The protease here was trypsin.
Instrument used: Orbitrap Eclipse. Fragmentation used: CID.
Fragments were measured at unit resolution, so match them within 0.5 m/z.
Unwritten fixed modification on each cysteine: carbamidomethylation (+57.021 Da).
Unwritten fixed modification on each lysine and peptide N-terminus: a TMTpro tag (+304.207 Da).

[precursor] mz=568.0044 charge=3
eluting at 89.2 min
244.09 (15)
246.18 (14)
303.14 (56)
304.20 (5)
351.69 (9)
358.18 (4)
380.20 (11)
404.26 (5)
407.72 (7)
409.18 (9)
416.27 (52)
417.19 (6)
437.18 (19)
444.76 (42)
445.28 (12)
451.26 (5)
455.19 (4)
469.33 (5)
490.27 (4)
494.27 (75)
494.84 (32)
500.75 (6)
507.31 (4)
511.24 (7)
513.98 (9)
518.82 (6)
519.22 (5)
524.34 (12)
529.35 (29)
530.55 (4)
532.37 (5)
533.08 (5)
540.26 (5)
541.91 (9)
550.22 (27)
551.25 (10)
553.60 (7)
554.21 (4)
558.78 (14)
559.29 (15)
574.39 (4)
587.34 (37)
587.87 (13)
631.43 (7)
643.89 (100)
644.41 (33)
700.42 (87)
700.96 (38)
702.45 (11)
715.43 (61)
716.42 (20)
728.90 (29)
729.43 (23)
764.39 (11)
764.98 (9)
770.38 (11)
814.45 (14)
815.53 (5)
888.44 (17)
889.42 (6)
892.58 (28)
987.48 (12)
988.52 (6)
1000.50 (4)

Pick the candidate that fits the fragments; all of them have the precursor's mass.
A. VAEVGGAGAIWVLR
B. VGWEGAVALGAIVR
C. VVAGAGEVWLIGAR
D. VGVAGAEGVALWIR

The answer is C. Matching the b and y ions to the spectrum gives 6 for A, 1 for B, 16 for C and 7 for D.

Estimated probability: 99%
Fragment matches:
246.18 y(2)
303.14 y(3)
351.69 b(5)^2
358.18 y(6)^2
380.20 b(6)^2
404.26 b(1)
407.72 y(7)^2
416.27 y(4)
417.19 y(4) 13C
444.76 b(7)^2
494.27 b(8)^2
500.75 y(9)^2
511.24 y(5)-H2O
529.35 y(5)
574.39 b(3)
587.34 b(9)^2
631.43 b(4)
643.89 b(10)^2
700.42 b(11)^2
702.45 b(5)
715.43 y(6)
716.42 y(6) 13C
728.90 b(12)^2
764.39 b(13)^2
814.45 y(7)
815.53 y(7) 13C
888.44 b(7)
889.42 b(7) 13C
987.48 b(8)
988.52 b(8) 13C
1000.50 y(9)